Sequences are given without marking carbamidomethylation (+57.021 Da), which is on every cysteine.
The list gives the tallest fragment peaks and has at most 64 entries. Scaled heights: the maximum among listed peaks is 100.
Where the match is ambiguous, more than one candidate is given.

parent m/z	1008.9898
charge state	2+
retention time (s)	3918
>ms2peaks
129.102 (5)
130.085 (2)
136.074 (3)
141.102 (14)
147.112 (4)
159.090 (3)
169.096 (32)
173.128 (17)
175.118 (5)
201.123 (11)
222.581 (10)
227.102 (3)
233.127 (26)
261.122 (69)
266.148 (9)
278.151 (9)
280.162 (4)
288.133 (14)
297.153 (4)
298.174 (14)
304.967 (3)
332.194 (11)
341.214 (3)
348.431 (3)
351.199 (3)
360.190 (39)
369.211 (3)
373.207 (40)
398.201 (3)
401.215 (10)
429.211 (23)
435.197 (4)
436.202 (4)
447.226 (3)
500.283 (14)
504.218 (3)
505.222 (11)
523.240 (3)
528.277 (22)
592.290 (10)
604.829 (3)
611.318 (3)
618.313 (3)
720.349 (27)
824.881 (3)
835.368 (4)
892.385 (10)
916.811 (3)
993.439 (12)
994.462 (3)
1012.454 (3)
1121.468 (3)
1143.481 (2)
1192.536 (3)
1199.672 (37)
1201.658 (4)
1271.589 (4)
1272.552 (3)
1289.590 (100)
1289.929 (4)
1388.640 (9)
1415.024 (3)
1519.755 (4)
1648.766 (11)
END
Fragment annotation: 1289.590 = y11 | 261.122 = y2-NH3 | 360.190 = int(PYV) | 169.096 = int(PA) | 720.349 = y5 | 429.211 = int(PAPY) | 528.277 = int(PAPYV) | 173.128 = a2 | 141.102 = int(PA-CO) | 298.174 = b3 | 993.439 = y8 | 201.123 = b2 | 1648.766 = y14 | 592.290 = y4 | 892.385 = y7 | 278.151 = y2 | 266.148 = int(PAP) | 1388.640 = y12 | 129.102 = y1-H2O | 147.112 = y1 | 297.153 = int(PAQ) | 835.368 = y6 | 280.162 = b3-H2O | 1271.589 = y11-H2O | 1192.536 = y10 | 341.214 = a4 | 824.881 = y14²⁺ | 369.211 = b4 | 1272.552 = y11-NH3 | 159.090 = immonium W | 136.074 = immonium Y | 351.199 = b4-H2O | 611.318 = b6-H2O | 398.201 = int(PAQT) | 130.085 = y1-NH3
Proposed peptide: SLPAPYVPAQTGN[Deamidated]QWQMK (near certain, 99%)
Molecular formula: C91H137N23O27S
Calculated mass: 2015.9775 Da
Precursor mass error: -6.2 ppm
Matched intensity: 68%
Bonds covered: 13 of 17
Observed mass: 2015.965 Da

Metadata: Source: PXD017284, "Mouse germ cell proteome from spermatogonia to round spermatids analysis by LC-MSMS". Sample organism: Mus musculus. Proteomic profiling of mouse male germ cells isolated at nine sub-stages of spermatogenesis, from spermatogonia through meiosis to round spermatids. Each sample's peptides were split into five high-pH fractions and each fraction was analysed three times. Sample details: material: male germ cells; fraction: fraction 3. Proteolysis: trypsin. Spectra were acquired by HCD fragmentation; the instrument was Q Exactive HF.